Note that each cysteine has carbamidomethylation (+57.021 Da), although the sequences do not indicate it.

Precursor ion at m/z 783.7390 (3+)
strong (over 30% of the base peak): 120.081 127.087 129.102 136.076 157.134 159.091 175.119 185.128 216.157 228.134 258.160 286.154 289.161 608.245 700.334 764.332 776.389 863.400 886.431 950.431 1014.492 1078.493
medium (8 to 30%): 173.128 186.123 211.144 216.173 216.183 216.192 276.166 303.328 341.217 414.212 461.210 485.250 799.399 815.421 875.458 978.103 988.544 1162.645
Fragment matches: 175.119 [y1]; 289.161 [y2]; 461.210 [y4]; 608.245 [y5]; 764.332 [y7]; 863.400 [y8]; 950.431 [y9]; 1078.493 [y10]; 286.154 [b2]; 414.212 [b3]; 485.250 [b4]; 700.334 [y7-CH4SO]; 799.399 [y8-CH4SO]; 886.431 [y9-CH4SO]; 1014.492 [y10-CH4SO]; 258.160 [a2]; 228.134 [LN internal]; 341.217 [LLN internal]; 120.081 [imm F]; 159.091 [imm W]
Match: VWQAFTVLLNVQSVGVM[+15.9949]GDNR (very high, 99%)
Mods: oxidation on M17; Molecular formula: C104H165N29O31S; Calculated monoisotopic mass: 2348.1947 Da; Share of listed intensity explained: 59%; Backbone bonds with an ion: 11 of 20; Stretches of unproven order: V1-W2, F5-V11, G15-V16, G18-D19

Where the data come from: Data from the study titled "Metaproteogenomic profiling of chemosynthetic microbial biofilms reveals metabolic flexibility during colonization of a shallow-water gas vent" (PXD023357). For digestion, trypsin was used.